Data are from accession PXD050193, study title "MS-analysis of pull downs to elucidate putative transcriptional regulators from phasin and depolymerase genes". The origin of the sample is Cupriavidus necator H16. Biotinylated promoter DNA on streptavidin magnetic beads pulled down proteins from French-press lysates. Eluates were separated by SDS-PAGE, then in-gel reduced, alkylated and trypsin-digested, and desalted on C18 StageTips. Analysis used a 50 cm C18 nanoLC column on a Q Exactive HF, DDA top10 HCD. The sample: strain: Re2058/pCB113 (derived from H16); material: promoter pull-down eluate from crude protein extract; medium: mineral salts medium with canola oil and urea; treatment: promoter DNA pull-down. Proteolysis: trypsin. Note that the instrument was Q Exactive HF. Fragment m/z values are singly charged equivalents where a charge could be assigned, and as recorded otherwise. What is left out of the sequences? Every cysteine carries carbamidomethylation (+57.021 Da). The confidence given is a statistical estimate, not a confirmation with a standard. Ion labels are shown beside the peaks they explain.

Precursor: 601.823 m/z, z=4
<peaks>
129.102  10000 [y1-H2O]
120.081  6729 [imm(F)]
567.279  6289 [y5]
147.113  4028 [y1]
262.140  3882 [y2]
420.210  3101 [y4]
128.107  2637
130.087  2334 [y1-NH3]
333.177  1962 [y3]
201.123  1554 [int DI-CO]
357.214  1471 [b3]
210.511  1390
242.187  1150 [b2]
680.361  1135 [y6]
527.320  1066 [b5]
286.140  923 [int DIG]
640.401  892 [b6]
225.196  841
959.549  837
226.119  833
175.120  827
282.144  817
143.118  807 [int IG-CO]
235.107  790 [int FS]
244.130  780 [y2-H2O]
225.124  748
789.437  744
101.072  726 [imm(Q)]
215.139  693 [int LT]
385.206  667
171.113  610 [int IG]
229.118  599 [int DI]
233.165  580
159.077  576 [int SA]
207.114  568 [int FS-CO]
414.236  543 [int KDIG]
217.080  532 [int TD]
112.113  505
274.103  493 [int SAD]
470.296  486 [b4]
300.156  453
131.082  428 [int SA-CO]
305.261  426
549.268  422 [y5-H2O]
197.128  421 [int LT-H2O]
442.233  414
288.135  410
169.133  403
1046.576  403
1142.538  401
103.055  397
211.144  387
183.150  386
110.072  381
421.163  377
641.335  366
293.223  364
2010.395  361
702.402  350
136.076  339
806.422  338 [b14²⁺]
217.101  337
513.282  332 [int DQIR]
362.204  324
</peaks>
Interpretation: LKDIGLTDDQIRENLLFSADK, probability 0.99
PTMs: none
Theoretical neutral mass: 2403.2646 Da
Explained intensity: 75%
Cleavages seen: 12 of 20
Source protein: Cytochrome c1 (qcrC, Q0K6A7)
Protein's organism: Cupriavidus necator
Measured neutral mass: 2403.263 Da